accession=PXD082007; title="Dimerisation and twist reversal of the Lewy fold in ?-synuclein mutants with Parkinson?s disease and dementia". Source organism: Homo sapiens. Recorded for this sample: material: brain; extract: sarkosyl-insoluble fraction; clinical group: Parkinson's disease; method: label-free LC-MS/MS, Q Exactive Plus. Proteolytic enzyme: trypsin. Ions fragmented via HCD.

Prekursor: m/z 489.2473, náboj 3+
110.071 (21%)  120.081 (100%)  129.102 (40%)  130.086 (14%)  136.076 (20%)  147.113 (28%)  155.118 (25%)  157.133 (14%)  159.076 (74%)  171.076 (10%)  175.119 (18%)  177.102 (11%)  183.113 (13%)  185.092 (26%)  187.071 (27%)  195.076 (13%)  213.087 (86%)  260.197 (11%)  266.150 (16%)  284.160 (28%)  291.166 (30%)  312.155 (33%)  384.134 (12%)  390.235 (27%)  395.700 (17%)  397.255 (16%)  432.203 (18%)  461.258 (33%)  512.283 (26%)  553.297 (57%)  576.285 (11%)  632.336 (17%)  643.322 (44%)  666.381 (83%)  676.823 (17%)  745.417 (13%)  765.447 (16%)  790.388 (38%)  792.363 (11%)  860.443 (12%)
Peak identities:
175.119: y1 +R
632.336: y5
745.417: y6 +L
860.443: y7 +D
676.823: y11²⁺
110.071: H immonium
Proposed peptides:
1. IPEEHDLESQIR: 90%
Chemical formula: C62H100N18O23
Error: -0.5 ppm
Matched intensity: 9%
Backbone bonds with an ion: 5 of 11
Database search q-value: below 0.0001
Source protein: Regulatory-associated protein of mTOR (RPTOR, Q8N122)
Species: Homo sapiens
Further peaks fit a co-eluting peptide: DAFMDHLK, 2+, precursor 488.73. Ions: y1 147.113, b2 187.071, y2 260.197, y3 397.255, y4 512.283, y5 643.322, y6 790.388